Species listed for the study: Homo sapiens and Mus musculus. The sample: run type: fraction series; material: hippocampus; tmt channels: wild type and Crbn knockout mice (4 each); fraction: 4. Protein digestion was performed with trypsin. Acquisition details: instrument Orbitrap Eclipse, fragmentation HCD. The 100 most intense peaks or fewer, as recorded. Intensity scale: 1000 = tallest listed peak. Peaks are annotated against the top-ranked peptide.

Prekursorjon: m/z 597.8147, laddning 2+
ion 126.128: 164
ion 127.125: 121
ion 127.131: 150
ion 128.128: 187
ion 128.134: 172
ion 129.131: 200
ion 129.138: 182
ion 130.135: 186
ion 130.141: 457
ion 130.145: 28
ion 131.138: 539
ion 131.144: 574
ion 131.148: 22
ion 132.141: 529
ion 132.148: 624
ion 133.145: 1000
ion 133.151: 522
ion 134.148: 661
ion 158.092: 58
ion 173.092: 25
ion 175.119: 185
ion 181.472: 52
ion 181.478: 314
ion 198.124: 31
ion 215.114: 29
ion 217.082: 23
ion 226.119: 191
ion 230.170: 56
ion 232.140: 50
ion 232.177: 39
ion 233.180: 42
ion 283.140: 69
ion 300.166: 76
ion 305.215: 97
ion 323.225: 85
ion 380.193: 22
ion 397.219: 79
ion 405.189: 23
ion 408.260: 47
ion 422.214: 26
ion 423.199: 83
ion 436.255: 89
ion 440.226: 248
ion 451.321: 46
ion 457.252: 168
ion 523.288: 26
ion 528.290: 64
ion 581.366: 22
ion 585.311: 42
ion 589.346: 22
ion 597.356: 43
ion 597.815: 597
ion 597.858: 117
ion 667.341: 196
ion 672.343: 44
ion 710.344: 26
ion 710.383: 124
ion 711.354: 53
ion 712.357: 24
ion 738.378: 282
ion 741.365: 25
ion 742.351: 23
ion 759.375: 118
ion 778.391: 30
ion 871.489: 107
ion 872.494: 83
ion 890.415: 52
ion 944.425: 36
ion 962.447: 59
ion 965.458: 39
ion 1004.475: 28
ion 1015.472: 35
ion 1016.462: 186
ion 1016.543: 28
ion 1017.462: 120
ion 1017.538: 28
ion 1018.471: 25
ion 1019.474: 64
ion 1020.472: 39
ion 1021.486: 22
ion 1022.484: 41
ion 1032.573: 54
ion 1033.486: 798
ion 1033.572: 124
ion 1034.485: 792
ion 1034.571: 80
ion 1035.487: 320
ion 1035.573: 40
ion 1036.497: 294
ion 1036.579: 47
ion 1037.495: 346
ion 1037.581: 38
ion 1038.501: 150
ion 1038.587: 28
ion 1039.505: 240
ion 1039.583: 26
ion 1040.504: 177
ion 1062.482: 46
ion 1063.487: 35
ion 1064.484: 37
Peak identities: 175.12 -> y1, 232.14 -> y2, 457.25 -> y4, 528.29 -> y5, 585.31 -> y6, 672.34 -> y7, 759.38 -> y8, 380.19 -> y8++, 436.26 -> b1, 523.29 -> b2, 667.34 -> b4, 738.38 -> b5, 158.09 -> y1-NH3, 215.11 -> y2-NH3, 440.23 -> y4-NH3, 741.37 -> y8-H2O, 742.35 -> y8-NH3, 408.26 -> a1, 710.38 -> a5, 597.82 -> precursor++, 226.12 -> int. GAP, 283.14 -> int. PQG, 305.22 -> cleaved tag, 126.13 -> reporter ion, 127.13 -> reporter ion, 127.13 -> reporter ion, 128.13 -> reporter ion, 128.13 -> reporter ion, 129.13 -> reporter ion, 129.14 -> reporter ion, 130.14 -> reporter ion, 130.14 -> reporter ion, 130.15 -> reporter ion, 131.14 -> reporter ion, 131.14 -> reporter ion, 131.15 -> reporter ion, 132.14 -> reporter ion, 132.15 -> reporter ion, 133.15 -> reporter ion, 133.15 -> reporter ion, 134.15 -> reporter ion
Top candidate: (tmtpro)-MSSGAPQGR (99%)
PTMs: a TMTpro tag on the N-terminus
Formula: C42[13C]7H84N14[15N]2O16S
Protein match: Nuclear mitotic apparatus protein 1 (Numa1, E9Q7G0)
Taxon: Mus musculus